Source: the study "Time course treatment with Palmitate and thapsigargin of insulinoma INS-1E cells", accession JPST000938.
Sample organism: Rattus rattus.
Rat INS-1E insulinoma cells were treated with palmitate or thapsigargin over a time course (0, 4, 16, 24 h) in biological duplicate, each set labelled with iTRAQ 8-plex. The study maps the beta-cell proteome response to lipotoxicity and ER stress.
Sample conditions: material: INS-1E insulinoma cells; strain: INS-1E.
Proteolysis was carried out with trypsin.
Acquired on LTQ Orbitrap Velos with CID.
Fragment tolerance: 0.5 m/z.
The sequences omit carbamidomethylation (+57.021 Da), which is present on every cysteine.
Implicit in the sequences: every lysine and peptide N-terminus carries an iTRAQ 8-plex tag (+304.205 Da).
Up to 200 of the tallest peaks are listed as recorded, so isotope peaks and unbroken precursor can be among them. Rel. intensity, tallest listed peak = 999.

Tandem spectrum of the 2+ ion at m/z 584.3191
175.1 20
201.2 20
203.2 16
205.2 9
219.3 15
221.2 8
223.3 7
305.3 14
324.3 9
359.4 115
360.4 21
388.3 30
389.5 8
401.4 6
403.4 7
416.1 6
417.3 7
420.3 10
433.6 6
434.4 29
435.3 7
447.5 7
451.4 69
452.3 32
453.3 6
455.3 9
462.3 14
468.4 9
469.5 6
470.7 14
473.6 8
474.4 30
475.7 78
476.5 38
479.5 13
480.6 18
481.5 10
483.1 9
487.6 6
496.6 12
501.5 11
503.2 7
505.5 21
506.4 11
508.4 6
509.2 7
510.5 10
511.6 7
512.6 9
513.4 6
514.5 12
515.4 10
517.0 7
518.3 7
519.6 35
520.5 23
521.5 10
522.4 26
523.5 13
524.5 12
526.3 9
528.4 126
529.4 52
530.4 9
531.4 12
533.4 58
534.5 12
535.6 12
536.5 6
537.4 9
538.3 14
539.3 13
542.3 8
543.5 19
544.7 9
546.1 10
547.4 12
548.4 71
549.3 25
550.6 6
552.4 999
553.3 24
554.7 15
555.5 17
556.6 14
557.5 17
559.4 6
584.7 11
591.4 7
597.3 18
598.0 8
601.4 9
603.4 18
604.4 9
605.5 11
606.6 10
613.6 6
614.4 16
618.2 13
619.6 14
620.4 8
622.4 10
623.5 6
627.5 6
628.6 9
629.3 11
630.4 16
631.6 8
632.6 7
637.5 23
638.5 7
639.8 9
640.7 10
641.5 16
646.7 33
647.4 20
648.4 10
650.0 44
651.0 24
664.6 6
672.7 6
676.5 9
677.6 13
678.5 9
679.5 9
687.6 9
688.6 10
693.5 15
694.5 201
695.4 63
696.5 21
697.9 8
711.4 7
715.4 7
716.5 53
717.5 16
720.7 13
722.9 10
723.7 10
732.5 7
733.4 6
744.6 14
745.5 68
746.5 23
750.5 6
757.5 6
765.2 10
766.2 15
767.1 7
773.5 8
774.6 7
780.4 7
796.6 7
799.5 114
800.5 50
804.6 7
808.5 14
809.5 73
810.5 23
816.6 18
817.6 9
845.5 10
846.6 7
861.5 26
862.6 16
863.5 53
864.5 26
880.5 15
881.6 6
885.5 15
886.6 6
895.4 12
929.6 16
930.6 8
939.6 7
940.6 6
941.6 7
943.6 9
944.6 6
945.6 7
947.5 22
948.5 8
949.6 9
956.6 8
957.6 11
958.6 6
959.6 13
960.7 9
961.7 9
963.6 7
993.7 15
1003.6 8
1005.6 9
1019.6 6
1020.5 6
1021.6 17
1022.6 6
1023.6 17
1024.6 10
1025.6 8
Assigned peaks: 175.1: y1 +R; 359.4: y3 +AI; 474.4: y4 +D; 716.5: y6 +IE; 452.3: b1 +M[Oxidation]; 694.5: b3 +IE; 809.5: b4 +D; 360.4: y3 isotope; 453.3: b1 isotope; 695.4: b3 isotope; 717.5: y6 isotope; 810.5: b4 isotope
Suggested sequence: M[Oxidation]IEDAIR
Assignment confidence: 85%
Could also be: none found
Molecular formula: C42[13C]7H86N13[15N]O16S
Error: -3.1 ppm
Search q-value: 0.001
Precursor neutral mass: 1166.624 Da
Order taken from the database: I2-E3, A5-I6